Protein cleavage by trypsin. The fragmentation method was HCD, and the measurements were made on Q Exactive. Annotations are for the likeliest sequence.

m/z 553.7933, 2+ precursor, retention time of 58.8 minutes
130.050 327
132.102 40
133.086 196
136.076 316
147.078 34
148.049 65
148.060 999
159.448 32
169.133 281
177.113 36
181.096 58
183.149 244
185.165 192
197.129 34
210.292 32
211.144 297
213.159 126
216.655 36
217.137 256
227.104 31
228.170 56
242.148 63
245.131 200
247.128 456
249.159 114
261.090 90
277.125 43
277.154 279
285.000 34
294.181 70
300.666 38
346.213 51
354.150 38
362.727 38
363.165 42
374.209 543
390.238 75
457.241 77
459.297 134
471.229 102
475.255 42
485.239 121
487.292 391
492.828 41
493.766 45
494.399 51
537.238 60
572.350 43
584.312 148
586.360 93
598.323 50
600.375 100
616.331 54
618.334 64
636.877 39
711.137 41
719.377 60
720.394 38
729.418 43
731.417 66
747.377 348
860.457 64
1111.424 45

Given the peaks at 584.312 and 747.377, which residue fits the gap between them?
Subtraction gives 163.065, which matches the residue mass of tyrosine (Y) (163.063).

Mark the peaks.
m/z 130.050: y1-H2O
m/z 136.076: immonium Y
m/z 148.060: y1
m/z 217.137: a2
m/z 245.131: b2
m/z 247.128: y2
m/z 374.209: internal PIY
m/z 390.238: internal IYL
m/z 471.229: b4
m/z 487.292: internal PIYL
m/z 584.312: b5
m/z 586.360: internal PIYLV
m/z 719.377: a6
m/z 747.377: b6
m/z 860.457: b7

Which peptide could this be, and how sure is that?
LMEPIYLVE (very high, 99%)

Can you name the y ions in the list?
y1 and y2.

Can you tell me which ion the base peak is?
m/z 148.060 is identified as y1, representing the last residue (E), charge 1+.

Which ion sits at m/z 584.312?
Peak m/z 584.312 -> b5: the first 5 residues (LMEPI), charge 1+.